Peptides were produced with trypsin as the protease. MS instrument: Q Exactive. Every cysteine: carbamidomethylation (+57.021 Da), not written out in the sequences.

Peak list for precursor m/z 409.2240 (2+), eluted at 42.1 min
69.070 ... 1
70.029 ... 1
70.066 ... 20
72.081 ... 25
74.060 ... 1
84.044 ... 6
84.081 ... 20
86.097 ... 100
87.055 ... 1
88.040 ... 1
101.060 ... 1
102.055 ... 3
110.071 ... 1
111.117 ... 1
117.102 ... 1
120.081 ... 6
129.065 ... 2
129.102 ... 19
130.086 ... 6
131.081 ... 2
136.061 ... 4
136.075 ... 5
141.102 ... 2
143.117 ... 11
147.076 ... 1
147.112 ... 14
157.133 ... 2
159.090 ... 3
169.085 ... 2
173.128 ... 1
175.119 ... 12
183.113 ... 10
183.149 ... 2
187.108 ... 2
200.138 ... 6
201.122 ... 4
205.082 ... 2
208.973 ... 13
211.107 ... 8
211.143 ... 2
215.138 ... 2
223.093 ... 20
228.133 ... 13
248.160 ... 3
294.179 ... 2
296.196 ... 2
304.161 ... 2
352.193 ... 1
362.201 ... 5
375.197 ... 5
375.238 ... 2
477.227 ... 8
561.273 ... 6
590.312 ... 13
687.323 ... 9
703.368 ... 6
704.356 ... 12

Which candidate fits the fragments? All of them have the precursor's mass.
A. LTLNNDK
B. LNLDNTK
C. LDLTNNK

Answer: B

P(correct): 99%
Annotation: 147.112 y1+, 248.160 y2+, 362.201 y3+, 477.227 y4+, 590.312 y5+, 704.356 y6+, 228.133 b2+, 129.102 y1-H2O+, 130.086 y1-NH3+, 687.323 y6-NH3+, 211.107 b2-NH3+, 200.138 a2+, 74.060 imm T, 84.081 imm K-NH3, 86.097 imm L/I, 87.055 imm N, 88.040 imm D